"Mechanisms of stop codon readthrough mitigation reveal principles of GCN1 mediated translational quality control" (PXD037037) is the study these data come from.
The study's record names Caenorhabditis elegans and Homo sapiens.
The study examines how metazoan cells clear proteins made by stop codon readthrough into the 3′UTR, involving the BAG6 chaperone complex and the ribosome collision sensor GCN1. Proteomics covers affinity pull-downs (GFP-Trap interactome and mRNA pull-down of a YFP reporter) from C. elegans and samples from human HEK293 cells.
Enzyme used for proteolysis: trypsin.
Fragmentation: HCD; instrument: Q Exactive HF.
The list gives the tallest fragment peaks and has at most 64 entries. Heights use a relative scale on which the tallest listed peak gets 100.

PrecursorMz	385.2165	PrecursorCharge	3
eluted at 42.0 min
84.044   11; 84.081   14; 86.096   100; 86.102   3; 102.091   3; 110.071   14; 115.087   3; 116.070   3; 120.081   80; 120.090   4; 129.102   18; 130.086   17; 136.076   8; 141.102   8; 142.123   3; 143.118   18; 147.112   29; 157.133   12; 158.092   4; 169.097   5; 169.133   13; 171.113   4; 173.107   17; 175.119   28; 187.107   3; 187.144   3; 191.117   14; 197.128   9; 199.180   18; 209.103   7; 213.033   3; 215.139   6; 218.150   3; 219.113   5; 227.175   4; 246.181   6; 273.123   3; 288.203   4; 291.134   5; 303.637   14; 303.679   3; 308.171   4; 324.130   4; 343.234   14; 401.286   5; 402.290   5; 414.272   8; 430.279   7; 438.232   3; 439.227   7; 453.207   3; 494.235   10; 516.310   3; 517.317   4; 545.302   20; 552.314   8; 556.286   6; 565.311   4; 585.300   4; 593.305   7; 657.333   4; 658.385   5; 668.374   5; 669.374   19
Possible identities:
* VAHADVFAPVK, 0.99
Modifications: none | Chemical formula: C54H84N14O14 | Monoisotopic mass: 1152.6291 Da | Error: -1.3 ppm | Bond coverage: 8 of 10 | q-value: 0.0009 | Protein's organism: Homo sapiens | Neutral mass: 1152.628 Da
Assignments: 147.112 [y1] | 246.181 [y2] | 343.234 [y3] | 414.272 [y4] | 171.113 [b2] | 308.171 [b3] | 494.235 [b5] | 593.305 [b6] | 129.102 [y1-18] | 130.086 [y1-17] | 143.118 [a2] | 565.311 [a6] | 324.130 [internal HAD] | 84.081 [imm K-17] | 110.071 [imm H] | 120.081 [imm F]